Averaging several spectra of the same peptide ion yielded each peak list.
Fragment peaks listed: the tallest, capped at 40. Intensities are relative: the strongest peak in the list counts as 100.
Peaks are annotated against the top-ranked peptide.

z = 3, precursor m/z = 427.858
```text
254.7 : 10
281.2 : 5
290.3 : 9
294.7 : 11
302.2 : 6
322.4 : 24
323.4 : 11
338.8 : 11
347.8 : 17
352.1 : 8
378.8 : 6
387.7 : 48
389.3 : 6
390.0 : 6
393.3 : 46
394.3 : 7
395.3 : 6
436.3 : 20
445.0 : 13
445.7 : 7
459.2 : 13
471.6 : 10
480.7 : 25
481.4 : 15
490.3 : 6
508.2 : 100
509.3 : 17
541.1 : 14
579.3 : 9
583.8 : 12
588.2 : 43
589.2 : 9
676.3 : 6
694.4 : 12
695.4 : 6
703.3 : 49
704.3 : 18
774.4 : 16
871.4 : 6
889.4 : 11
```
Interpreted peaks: 393.3 is y3, 508.2 is y4, 254.7 is y4²⁺, 579.3 is y5, 290.3 is y5²⁺, 694.4 is y6, 347.8 is y6²⁺, 459.2 is b4, 588.2 is b5, 294.7 is b5²⁺, 703.3 is b6, 352.1 is b6²⁺, 774.4 is b7, 387.7 is b7²⁺, 889.4 is b8, 480.7 is b9²⁺, 490.3 is y4-H2O, 281.2 is y5-H2O²⁺, 676.3 is y6-H2O, 338.8 is y6-H2O²⁺, 378.8 is b7-H2O²⁺, 871.4 is b8-H2O, 436.3 is b8-H2O²⁺, 394.3 is y3 13C, 509.3 is y4 13C, 589.2 is b5 13C, 695.4 is y6 13C, 704.3 is b6 13C
Plausible peptides:
1. VEETEDADAFR (prob. 0.99)
Modifications: none
Calculated monoisotopic mass: 1280.5521 Da
Matched intensity: 81%
Protein: Large ribosomal subunit assembly factor BipA (bipA, P0DTT0)
Organism: Escherichia coli
Residues whose order the peaks leave open: V1-T4, F10-R11

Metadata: Material from Escherichia coli was analysed. Fragmentation by CID. Fragment masses are of low resolution, good to about 0.5 m/z.